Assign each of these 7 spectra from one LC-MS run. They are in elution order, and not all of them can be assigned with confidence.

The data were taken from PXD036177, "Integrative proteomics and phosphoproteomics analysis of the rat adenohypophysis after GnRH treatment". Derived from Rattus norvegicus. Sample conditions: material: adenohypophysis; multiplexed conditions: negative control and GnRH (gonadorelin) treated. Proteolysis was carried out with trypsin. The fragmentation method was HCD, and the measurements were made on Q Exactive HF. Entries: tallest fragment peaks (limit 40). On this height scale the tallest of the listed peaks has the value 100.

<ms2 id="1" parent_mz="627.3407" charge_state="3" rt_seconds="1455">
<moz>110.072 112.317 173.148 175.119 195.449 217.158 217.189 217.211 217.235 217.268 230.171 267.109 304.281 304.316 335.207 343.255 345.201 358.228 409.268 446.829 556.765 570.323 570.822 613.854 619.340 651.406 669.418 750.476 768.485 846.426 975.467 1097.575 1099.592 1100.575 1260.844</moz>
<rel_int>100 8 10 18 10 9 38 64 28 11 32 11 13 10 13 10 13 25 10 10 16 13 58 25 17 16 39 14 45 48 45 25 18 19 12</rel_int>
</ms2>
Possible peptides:
1. (tmt)-QPITVHEGQNIC(cam)VR | 90%
Chemical formula: C77[13C]4H135N24[15N]O24S | Taxon: Rattus norvegicus
Peak identities:
- H immonium, 110.072
- y1, 175.119
- intact tag, 230.171
- int HE, 267.109
- b1, 358.228
- y9^2+, 556.765
- b4-H2O, 651.406
- b4, 669.418
- b5-H2O, 750.476
- b5, 768.485
- y7, 846.426
- y8, 975.467

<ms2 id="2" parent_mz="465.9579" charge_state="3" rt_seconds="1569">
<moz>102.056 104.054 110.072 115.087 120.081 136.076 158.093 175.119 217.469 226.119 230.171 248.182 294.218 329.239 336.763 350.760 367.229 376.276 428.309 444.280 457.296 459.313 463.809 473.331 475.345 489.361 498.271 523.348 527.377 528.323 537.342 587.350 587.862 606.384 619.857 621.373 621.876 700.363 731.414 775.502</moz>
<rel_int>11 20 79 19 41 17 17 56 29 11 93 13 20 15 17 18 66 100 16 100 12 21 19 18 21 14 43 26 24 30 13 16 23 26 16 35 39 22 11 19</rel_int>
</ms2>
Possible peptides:
1. (tmt)-VVVPC(cam)HVK(tmt) | 98%
Chemical formula: C58[13C]8H112N14[15N]2O14S | Taxon: Rattus norvegicus
Peak identities:
- H immonium, 110.072
- intact tag, 230.171
- b1, 329.239
- y1, 376.276
- b2, 428.309
- y2, 475.345
- b3, 527.377

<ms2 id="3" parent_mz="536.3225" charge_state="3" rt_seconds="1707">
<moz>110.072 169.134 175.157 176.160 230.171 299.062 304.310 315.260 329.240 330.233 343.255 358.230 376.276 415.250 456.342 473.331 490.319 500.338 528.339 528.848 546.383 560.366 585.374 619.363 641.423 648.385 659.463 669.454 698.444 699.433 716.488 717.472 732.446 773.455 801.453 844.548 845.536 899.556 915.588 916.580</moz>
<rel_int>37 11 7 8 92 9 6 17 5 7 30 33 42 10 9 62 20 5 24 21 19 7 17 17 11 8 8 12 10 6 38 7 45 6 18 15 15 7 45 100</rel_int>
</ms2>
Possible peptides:
1. (tmt)-QGILC(cam)HPVPK(tmt) | 99%
Chemical formula: C67[13C]8H125N17[15N]2O17S
Peak identities:
- H immonium, 110.072
- intact tag, 230.171
- a1, 330.233
- b1, 358.230
- y1, 376.276
- b2, 415.250
- y2, 473.331
- a3, 500.338
- b3, 528.339
- b4, 641.423
- y4, 669.454
- a5, 773.455
- b5, 801.453

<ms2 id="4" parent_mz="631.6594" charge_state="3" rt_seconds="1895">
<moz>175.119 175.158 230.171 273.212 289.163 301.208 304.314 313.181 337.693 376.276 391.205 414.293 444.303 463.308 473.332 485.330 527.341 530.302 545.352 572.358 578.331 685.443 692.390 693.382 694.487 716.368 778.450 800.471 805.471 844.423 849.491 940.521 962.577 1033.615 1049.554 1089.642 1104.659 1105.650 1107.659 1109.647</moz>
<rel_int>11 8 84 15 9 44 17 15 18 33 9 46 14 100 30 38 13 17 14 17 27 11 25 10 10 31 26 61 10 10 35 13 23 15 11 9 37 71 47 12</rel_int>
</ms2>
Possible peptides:
1. (tmt)-TITM(ox)LDEQGEQLNR | 99%
Chemical formula: C75[13C]4H134N21[15N]O29S | Taxon: Rattus norvegicus
Peak identities:
- y1, 175.119
- intact tag, 230.171
- y2, 289.163
- b2, 444.303
- b3-H2O, 527.341
- y4, 530.302
- b3, 545.352
- b4, 692.390
- y6, 716.368
- b5, 805.471
- y7, 844.423
- b7, 1049.554

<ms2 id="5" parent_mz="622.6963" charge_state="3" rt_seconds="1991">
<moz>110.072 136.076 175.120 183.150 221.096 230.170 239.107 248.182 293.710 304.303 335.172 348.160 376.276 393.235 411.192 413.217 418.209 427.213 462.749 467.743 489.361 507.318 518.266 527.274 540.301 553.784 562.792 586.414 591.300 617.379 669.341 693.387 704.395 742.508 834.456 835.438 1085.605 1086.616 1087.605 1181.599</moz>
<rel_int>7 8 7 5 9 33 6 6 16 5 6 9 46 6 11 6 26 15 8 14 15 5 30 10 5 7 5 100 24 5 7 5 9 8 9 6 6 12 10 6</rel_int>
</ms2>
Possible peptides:
1. (tmt)-MHGGGPSVTAGVPLK(tmt) | 99%
Chemical formula: C77[13C]8H142N20[15N]2O22S | Taxon: Rattus norvegicus
Peak identities:
- H immonium, 110.072
- intact tag, 230.170
- y3^2+, 293.710
- b5^2+, 335.172
- y1, 376.276
- b7-H2O^2+, 418.209
- b7^2+, 427.213
- b8-H2O^2+, 467.743
- y2, 489.361
- b9-H2O^2+, 518.266
- b9^2+, 527.274
- b10-H2O^2+, 553.784
- b10^2+, 562.792
- y3, 586.414
- b11^2+, 591.300
- b5, 669.341
- y5, 742.508
- b11, 1181.599

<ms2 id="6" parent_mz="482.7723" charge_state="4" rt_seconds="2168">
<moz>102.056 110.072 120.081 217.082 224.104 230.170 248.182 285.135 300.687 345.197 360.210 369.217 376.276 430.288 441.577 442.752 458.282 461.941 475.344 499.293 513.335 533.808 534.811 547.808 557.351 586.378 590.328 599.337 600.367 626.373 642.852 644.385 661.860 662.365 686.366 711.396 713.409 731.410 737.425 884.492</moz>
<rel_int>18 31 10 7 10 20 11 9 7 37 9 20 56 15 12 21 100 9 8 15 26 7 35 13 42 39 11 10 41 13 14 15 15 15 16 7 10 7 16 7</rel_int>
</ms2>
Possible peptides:
1. (tmt)-DLVSSEALFHSHK(tmt) | 99%
Chemical formula: C81[13C]8H140N20[15N]2O25 | Taxon: Rattus norvegicus
Peak identities:
- E immonium, 102.056
- H immonium, 110.072
- F immonium, 120.081
- int SE, 217.082
- intact tag, 230.170
- int FH, 285.135
- y3^2+, 300.687
- b1, 345.197
- y4-H2O^2+, 360.210
- y4^2+, 369.217
- y1, 376.276
- a2, 430.288
- y5^2+, 442.752
- b2, 458.282
- y6^2+, 499.293
- y2, 513.335
- y7^2+, 534.811
- b3, 557.351
- y8-H2O^2+, 590.328
- y8^2+, 599.337
- y3, 600.367
- b4-H2O, 626.373
- y9^2+, 642.852
- b4, 644.385
- y10^2+, 686.366
- b5-H2O, 713.409
- b5, 731.410
- y4, 737.425
- y5, 884.492

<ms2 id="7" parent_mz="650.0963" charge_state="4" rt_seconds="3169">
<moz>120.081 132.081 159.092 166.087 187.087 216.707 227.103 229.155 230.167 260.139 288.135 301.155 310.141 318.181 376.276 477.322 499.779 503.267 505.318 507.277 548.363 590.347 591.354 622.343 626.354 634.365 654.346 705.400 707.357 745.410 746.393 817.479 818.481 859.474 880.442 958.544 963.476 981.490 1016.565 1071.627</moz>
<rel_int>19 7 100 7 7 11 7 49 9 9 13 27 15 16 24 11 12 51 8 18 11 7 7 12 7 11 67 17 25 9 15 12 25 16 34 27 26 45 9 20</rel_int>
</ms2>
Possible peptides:
1. (tmt)-QDSFPISLEQAVTDAAM(ox)ATK(tmt) | 60%
Peak identities:
- F immonium, 120.081
- y1, 376.276
- y2, 477.322
- y3, 548.363
- b4, 707.357